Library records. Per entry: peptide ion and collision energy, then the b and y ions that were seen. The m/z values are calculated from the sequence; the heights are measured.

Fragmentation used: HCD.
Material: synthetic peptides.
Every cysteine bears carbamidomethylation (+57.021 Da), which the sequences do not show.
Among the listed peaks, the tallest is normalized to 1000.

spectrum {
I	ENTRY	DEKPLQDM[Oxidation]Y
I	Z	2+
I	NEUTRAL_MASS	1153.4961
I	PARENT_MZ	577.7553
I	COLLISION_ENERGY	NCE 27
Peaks
182.081[565] "y(1)"
245.077[444] "b(2)"
329.117[369] "y(2)"
373.172[162] "b(3)"
413.701[364] "b(7)^2+"
444.144[287] "y(3)"
470.225[62] "b(4)"
487.218[125] "b(8)^2+"
572.202[153] "y(4)"
583.309[312] "b(5)"
685.286[49] "y(5)"
711.367[389] "b(6)"
782.339[1000] "y(6)"
826.394[829] "b(7)"
910.434[604] "y(7)"
973.430[413] "b(8)"
}

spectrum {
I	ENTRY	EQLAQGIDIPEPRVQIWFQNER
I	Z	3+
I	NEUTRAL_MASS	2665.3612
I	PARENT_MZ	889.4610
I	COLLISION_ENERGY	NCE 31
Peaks
175.119[98] "y(1)"
258.108[459] "b(2)"
304.162[9] "y(2)"
371.193[161] "b(3)"
418.204[14] "y(3)"
442.230[57] "b(4)"
546.263[13] "y(4)"
570.288[20] "b(5)"
627.310[20] "b(6)"
693.331[20] "y(5)"
736.891[724] "y(11)^2+"
740.394[18] "b(7)"
801.413[25] "y(12)^2+"
849.939[773] "y(13)^2+"
855.421[16] "b(8)"
879.411[33] "y(6)"
906.481[1000] "y(14)^2+"
963.995[500] "y(15)^2+"
968.505[8] "b(9)"
992.495[16] "y(7)"
1020.537[154] "y(16)^2+"
1049.047[907] "y(17)^2+"
1113.077[375] "y(18)^2+"
1120.553[14] "y(8)"
1148.595[464] "y(19)^2+"
1205.137[253] "y(20)^2+"
1219.622[18] "y(9)"
1472.776[9] "y(11)"
}

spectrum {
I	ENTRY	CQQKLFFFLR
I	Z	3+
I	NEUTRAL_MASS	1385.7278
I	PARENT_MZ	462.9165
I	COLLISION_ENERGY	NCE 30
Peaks
175.119[366] "y(1)"
273.129[29] "b(4)^2+"
288.203[212] "y(2)"
289.096[136] "b(2)"
291.674[29] "y(4)^2+"
417.155[127] "b(3)"
435.271[709] "y(3)"
545.250[142] "b(4)"
582.340[1000] "y(4)"
658.334[165] "b(5)"
729.408[562] "y(5)"
805.403[58] "b(6)"
842.492[169] "y(6)"
}

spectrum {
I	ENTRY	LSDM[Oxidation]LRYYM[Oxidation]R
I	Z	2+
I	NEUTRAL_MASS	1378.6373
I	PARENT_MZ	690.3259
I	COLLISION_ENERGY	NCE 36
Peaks
175.119[1000] "y(1)"
201.123[289] "b(2)"
316.150[214] "b(3)"
322.154[34] "y(2)"
459.237[45] "y(6)^2+"
463.186[48] "b(4)"
532.754[54] "y(7)^2+"
648.281[158] "y(4)"
}

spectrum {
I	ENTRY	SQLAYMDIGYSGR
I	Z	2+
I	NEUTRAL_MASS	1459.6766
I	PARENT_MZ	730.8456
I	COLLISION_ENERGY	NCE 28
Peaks
175.119[30] "y(1)"
216.098[1000] "b(2)"
232.140[34] "y(2)"
319.172[96] "y(3)"
329.182[547] "b(3)"
384.188[11] "y(7)^2+"
400.219[254] "b(4)"
482.236[74] "y(4)"
531.240[19] "y(9)^2+"
539.257[340] "y(5)"
563.282[84] "b(5)"
623.300[29] "y(11)^2+"
652.341[274] "y(6)"
687.330[4] "y(12)^2+"
694.323[22] "b(6)"
767.368[354] "y(7)"
809.350[24] "b(7)"
898.409[559] "y(8)"
922.434[13] "b(8)"
979.455[4] "b(9)"
1061.472[750] "y(9)"
1132.509[614] "y(10)"
1142.519[4] "b(10)"
1245.593[421] "y(11)"
}

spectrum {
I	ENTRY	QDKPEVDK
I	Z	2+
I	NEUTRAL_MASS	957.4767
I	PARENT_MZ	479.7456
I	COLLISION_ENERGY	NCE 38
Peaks
147.113[664] "y(1)"
244.093[69] "b(2)"
262.140[708] "y(2)"
294.155[46] "y(5)^2+"
358.203[68] "y(6)^2+"
361.208[360] "y(3)"
490.251[83] "y(4)"
587.304[1000] "y(5)"
715.398[198] "y(6)"
812.378[86] "b(7)"
830.425[117] "y(7)"
}